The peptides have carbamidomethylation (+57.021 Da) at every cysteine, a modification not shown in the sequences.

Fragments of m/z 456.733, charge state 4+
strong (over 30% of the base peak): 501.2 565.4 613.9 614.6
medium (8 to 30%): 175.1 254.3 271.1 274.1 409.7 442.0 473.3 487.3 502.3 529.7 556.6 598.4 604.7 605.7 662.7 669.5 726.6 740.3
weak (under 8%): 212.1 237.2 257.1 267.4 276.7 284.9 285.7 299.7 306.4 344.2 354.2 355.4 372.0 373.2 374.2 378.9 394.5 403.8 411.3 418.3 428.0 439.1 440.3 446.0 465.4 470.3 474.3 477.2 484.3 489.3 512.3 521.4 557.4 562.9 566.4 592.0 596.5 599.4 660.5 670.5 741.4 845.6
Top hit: NRTEPPAGRGEGDNVVR (firm)
Formula: C73H122N28O27
Calculated monoisotopic mass: 1822.9034 Da
Explained intensity: 59%
Bond coverage: 9 of 16
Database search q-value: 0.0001
Organism: Methylorubrum extorquens
Observed mass: 1822.903 Da
Order not fixed by the main ion series: N1-R2, G8-D13, N14-V15
Interpreted peaks: 175.1 -> y1, 274.1 -> y2, 487.3 -> y4, 529.7 -> y10++, 565.4 -> y11++, 613.9 -> y12++, 409.7 -> y12+++, 662.7 -> y13++, 442.0 -> y13+++, 271.1 -> b2, 372.0 -> b3, 598.4 -> b5, 669.5 -> b13++, 604.7 -> y12-H2O++, 354.2 -> b3-H2O, 344.2 -> a3, 473.3 -> a4, 501.2 -> b4 or y9++, 726.6 -> b14++ or y14++

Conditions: The sample is from Methylorubrum extorquens PA1. Recorded for this sample: strain: PA1; material: bacterial cells. Proteolytic enzyme: trypsin. Instrument = Orbitrap Fusion; fragmentation = HCD. Low-resolution MS/MS; allow 0.5 m/z on fragment masses.